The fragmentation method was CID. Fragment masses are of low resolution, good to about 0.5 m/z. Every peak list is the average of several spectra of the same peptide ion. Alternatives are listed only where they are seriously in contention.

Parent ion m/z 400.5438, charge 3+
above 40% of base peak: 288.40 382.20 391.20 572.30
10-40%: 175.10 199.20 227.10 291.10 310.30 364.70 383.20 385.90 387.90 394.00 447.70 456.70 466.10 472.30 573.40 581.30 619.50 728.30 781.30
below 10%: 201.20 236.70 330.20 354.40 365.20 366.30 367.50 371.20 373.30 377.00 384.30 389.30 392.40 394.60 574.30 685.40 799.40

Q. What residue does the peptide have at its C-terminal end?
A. Arginine [R].

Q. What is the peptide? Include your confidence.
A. HDNVDFAIIR
Match confidence: 99%

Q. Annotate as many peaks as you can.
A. 175.10 -> y(1), 201.20 -> y(3)^2, 236.70 -> y(4)^2, 288.40 -> y(2), 291.10 -> b(5)^2, 310.30 -> y(5)^2, 364.70 -> b(6)^2, 391.20 -> b(7)-18^2, 394.60 -> precursor-18^3, 447.70 -> b(8)-18^2, 456.70 -> b(8)^2, 472.30 -> y(4), 581.30 -> b(5), 619.50 -> y(5), 728.30 -> b(6), 799.40 -> b(7)

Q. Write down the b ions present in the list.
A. b5, b6, b7 and b8.

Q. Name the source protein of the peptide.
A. Isocitrate dehydrogenase [NAD] subunit 1, mitochondrial (idh1, O13696), residues 128 to 137.

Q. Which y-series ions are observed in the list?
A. y1, y2, y3, y4 and y5.